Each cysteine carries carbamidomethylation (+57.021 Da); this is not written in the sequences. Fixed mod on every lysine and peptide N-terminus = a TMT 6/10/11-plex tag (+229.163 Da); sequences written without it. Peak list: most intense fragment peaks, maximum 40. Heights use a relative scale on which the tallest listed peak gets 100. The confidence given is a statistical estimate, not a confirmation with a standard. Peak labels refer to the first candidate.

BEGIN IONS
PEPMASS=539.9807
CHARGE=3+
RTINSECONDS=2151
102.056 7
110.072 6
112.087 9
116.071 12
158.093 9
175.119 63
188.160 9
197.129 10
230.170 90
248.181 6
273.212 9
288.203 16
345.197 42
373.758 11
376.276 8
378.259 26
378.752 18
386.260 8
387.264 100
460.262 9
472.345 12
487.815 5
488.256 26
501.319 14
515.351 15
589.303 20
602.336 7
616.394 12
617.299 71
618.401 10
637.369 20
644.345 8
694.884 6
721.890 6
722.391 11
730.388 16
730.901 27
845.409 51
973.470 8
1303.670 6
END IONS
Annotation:
102.06  imm E
112.09  imm R-NH3
158.09  y1-NH3
175.12  y1
230.17  tag ion
345.20  b1
378.75  y4-NH3^2+
387.26  y4^2+
515.35  y2-NH3
637.37  y8^2+
845.41  b5
973.47  b6
Candidate peptides:
- DEEIEQLKR (confidence 0.40)
- DEEIEQIKR (confidence 0.40)
These differ only by I and L, which have the same mass.
Neutral mass: 1616.920 Da

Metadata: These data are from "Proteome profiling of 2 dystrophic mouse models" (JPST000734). The sample originates from Mus musculus. Conditions of this sample: strain: C57BL/6 background; material: tibialis anterior muscle; health: mixed: healthy and Duchenne muscular dystrophy models; time: 16 weeks of age; multiplexed genotypes: wild type, mdx, mdx52 (3 mice each); fraction: IEF fraction 49. Digested with trypsin. Spectra were recorded on Q Exactive using HCD fragmentation.